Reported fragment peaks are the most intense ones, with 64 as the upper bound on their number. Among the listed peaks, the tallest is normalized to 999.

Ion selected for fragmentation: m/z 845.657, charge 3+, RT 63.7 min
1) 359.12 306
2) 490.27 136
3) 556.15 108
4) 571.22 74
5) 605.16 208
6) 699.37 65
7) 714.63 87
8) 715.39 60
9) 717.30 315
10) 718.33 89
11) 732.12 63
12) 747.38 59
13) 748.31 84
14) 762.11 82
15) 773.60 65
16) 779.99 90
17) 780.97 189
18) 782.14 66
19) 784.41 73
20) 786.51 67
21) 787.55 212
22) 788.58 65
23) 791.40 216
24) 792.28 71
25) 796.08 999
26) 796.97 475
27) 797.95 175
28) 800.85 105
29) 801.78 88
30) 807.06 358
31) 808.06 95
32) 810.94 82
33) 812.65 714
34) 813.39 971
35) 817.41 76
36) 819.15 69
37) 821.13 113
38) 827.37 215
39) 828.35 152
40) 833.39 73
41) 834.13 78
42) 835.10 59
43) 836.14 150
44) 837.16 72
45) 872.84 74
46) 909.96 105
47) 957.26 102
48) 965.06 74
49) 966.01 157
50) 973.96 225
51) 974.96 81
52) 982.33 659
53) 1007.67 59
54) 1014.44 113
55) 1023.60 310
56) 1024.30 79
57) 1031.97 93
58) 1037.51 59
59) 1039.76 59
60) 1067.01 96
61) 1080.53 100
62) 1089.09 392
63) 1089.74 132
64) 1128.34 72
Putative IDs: {"SVDTSVQT(ph)DDEDQDEWDMPSR": "85%", "SVDTS(ph)VQTDDEDQDEWDMPSR": "5%", "S(ph)VDTSVQTDDEDQDEWDMPSR": "5%"}
Elemental formula: C98H148N27O48PS
Protein match: Protein piccolo (Pclo, Q9QYX7)
Location: 3396-3416
Organism: Mus musculus
Precursor neutral mass: 2533.949 Da
Peak annotations for the first candidate: 359.12 (y3) | 605.16 (y5) | 791.40 (y6) | 762.11 (y12(2+)) | 909.96 (y14(2+)) | 973.96 (y15(2+)) | 1067.01 (y17(2+)) | 717.30 (b7) | 1128.34 (b10) | 872.84 (b15(2+)) | 966.01 (b16(2+)) | 1089.09 (b18(2+)) | 571.22 (b6-H2O) | 699.37 (b7-H2O) | 490.27 (y4 or b5) | 1014.44 (b17-H2O(2+) or y16-H2O(2+)) | 1023.60 (y16(2+) or b17(2+)) | 813.39 (precursor-H3PO4(3+)) | 718.33 (b7 iso1) | 792.28 (y6 iso1)

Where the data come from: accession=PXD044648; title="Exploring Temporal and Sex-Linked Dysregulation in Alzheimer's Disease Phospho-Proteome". The biological source of the sample is Mus musculus. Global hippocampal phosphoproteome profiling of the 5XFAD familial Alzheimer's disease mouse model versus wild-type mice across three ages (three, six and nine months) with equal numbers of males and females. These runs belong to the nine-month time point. Recorded for this sample: material: hippocampus; time: 9 months of age; extract: TiO2-enriched phosphopeptides. Enzyme used for proteolysis: trypsin. Instrument = LTQ Orbitrap Elite; fragmentation = CID. Fragments were measured at unit resolution, so match them within 0.5 m/z.